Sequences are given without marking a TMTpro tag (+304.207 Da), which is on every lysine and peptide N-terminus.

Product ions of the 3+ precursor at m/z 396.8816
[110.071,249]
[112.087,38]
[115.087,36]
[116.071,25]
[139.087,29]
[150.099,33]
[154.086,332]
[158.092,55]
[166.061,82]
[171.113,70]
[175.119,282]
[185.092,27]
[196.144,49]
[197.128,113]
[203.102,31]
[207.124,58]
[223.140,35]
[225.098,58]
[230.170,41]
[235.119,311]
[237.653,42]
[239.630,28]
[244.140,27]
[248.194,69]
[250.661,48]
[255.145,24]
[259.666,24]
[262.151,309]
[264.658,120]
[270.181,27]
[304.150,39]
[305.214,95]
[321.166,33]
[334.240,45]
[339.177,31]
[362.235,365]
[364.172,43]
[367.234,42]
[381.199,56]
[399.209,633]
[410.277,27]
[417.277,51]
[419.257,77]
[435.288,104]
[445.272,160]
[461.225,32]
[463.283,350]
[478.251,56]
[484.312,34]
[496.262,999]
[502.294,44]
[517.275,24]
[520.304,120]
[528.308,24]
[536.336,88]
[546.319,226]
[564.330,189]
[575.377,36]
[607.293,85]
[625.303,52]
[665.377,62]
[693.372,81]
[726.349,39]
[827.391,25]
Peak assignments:
y1+: 175.119
y2+: 262.151
y3+: 399.209
y4+: 496.262
y5+: 625.303
y6+: 726.349
b1+: 362.235
b2+: 463.283
b3+: 564.330
b4+: 693.372
y1-NH3+: 158.092
y2-H2O+: 244.140
y3-H2O+: 381.199
y4-H2O+: 478.251
y4-H2O++: 239.630
y5-H2O+: 607.293
y5-H2O++: 304.150
b2-H2O+: 445.272
b3-H2O+: 546.319
a1+: 334.240
a2+: 435.288
a3+: 536.336
a4+: 665.377
TT-H2O internal: 185.092
TT internal: 203.102
PH-CO internal: 207.124
HS internal: 225.098
PH internal: 235.119
H immonium: 110.071
R-NH3 immonium: 112.087
intact tag: 305.214
Candidates, best first:
- GTTEPHSR (prob. 99%)
Modifications: only the fixed ones; Formula: C43[13C]7H82N14[15N]2O17; Intensity explained: 74%; Source protein: Metastasis-associated protein MTA2 (Mta2, Q9R190); Taxon: Mus musculus; Order taken from the database: none

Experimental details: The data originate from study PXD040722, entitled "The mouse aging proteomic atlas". The sample was sourced from Mus musculus. Protease for the digest: trypsin. What were the spectra measured on? Orbitrap Fusion Lumos.